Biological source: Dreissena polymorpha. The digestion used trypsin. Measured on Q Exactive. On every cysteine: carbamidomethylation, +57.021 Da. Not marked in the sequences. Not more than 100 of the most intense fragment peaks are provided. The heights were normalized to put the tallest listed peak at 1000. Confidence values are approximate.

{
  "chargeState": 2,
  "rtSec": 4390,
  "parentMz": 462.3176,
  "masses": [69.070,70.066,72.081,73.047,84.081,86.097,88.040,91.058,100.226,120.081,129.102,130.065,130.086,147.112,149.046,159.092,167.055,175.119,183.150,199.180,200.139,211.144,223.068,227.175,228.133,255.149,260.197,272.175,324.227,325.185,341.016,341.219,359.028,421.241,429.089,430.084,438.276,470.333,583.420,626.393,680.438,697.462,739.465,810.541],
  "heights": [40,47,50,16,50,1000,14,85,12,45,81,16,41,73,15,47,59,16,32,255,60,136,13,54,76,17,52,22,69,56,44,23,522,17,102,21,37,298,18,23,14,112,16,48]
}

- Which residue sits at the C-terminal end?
  That is lysine (K).

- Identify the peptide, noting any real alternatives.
  ILNLPLIK
Confidence: 0.99

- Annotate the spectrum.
  70.07 -> P immonium | 84.08 -> K-NH3 immonium | 86.10 -> L/I immonium | 129.10 -> y1-H2O | 130.09 -> y1-NH3 | 147.11 -> y1 | 183.15 -> internal-LP-CO | 199.18 -> a2 | 200.14 -> internal-LN-CO | 211.14 -> internal-LP | 227.18 -> b2 | 228.13 -> internal-LN | 260.20 -> y2 | 324.23 -> internal-LPL | 325.19 -> internal-NLP | 341.22 -> b3 | 470.33 -> y4 | 583.42 -> y5 | 680.44 -> y6-NH3 | 697.46 -> y6 | 810.54 -> y7

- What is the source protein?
  Gamma-soluble NSF attachment protein (DPMN_174088, A0A9D4II96), residues 253 to 260.

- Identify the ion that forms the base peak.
  Ion L/I immonium is the peak at m/z 86.097: the immonium ion of leucine or isoleucine.